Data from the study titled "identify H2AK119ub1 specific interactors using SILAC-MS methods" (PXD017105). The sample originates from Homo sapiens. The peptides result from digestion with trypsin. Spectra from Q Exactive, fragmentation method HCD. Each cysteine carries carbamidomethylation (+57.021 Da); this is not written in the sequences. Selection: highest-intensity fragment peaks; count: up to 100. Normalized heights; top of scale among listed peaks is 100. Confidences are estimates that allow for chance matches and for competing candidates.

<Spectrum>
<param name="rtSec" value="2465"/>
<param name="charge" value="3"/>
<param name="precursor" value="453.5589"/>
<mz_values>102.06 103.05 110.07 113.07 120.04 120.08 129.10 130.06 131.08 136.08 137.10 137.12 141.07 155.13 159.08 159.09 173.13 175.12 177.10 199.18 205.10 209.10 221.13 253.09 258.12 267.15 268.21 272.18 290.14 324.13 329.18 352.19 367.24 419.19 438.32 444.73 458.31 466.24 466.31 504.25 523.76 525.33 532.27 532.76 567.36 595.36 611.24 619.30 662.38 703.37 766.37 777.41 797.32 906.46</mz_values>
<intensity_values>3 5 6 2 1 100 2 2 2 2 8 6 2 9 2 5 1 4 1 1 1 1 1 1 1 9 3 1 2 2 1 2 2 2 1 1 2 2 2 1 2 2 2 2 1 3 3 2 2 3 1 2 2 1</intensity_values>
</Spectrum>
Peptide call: FFGTEDHAWIK(+8) (confidence 98%)
PTMs: a heavy SILAC label on K11 | Calculated monoisotopic mass: 1357.6546 Da | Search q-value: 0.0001 | Protein: Cytokine-like nuclear factor N-PAC (GLYR1, Q49A26) | Protein positions: 46-56 | Species: Homo sapiens | Residues the ladder does not order: A8-W9
Ions assigned: {"155.13": "y1+", "268.21": "y2+", "525.33": "y4+", "662.38": "y5+", "777.41": "y6+", "906.46": "y7+", "504.25": "y8++", "532.76": "y9++", "137.12": "y1-H2O+", "444.73": "y7-H2O++", "523.76": "y9-H2O++", "267.15": "a2+", "131.08": "internal GT-CO", "141.07": "internal GT-H2O", "159.08": "internal GT", "177.10": "internal FG-CO", "205.10": "internal FG", "209.10": "internal HA", "253.09": "internal DH", "258.12": "internal AW", "324.13": "internal DHA", "102.06": "imm E", "110.07": "imm H", "120.08": "imm F", "159.09": "imm W"}